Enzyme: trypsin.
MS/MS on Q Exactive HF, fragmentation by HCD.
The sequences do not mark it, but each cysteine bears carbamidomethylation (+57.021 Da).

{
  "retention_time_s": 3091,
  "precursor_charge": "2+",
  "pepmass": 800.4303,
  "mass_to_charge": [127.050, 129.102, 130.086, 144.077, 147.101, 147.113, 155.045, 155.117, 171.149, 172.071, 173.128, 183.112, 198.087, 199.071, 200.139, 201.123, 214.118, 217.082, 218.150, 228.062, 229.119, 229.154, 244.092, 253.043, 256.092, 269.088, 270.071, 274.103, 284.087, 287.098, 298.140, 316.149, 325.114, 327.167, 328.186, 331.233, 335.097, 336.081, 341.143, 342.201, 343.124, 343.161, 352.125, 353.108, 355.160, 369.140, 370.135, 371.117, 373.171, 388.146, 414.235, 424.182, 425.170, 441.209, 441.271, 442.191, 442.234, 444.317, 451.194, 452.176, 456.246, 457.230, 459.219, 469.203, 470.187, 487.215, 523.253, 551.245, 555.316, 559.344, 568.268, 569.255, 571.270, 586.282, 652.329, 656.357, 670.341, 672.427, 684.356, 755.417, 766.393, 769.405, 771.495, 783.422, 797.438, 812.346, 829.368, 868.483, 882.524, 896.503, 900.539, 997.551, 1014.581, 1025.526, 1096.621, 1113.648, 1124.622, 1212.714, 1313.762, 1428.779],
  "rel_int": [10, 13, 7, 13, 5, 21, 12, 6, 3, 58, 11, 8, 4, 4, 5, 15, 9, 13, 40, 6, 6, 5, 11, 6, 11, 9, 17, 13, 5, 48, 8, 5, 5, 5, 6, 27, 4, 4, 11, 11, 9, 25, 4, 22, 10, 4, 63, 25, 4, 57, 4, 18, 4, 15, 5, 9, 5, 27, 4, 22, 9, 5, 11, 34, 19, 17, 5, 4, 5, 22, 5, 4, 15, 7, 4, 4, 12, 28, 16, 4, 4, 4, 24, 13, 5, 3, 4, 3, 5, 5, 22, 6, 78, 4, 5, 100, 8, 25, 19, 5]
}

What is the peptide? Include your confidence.
NGDTVVNEVLDIIAK (almost certain, 99%)

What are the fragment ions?
129.102 = y1-H2O, 130.086 = y1-NH3, 144.077 = a2, 147.113 = y1, 155.045 = b2-NH3, 172.071 = b2, 199.071 = internal-DT-H2O, 200.139 = y2-H2O, 201.123 = y2-NH3, 214.118 = internal-VN, 217.082 = internal-DT, 218.150 = y2, 229.119 = internal-EV, 244.092 = internal-NE, 256.092 = internal-GDT-H2O, 269.088 = b3-H2O, 270.071 = b3-NH3, 274.103 = internal-GDT, 287.098 = b3, 298.140 = internal-DTV-H2O, 316.149 = internal-DTV, 328.186 = internal-VLD, 331.233 = y3, 342.201 = internal-EVL, 343.161 = internal-VNE, 370.135 = b4-H2O, 371.117 = b4-NH3, 373.171 = internal-GDTV, 388.146 = b4, 414.235 = internal-TVVN, 441.271 = internal-VLDI, 444.317 = y4, 456.246 = internal-NEVL, 457.230 = internal-EVLD, 459.219 = a5, 469.203 = b5-H2O, 470.187 = b5-NH3, 487.215 = b5, 559.344 = y5, 568.268 = b6-H2O, 569.255 = b6-NH3, 586.282 = b6, 672.427 = y6, 771.495 = y7, 812.346 = b8-NH3, 829.368 = b8, 882.524 = y8-H2O, 900.539 = y8, 997.551 = y9-NH3, 1014.581 = y9, 1096.621 = y10-NH3, 1113.648 = y10, 1212.714 = y11, 1313.762 = y12

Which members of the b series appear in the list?
b2, b3, b4, b5, b6 and b8.

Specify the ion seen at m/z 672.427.
The identity of the m/z 672.427 peak is y6: the last 6 residues (LDIIAK), charge 1+.

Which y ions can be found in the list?
y1, y2, y3, y4, y5, y6, y7, y8, y9, y10, y11 and y12.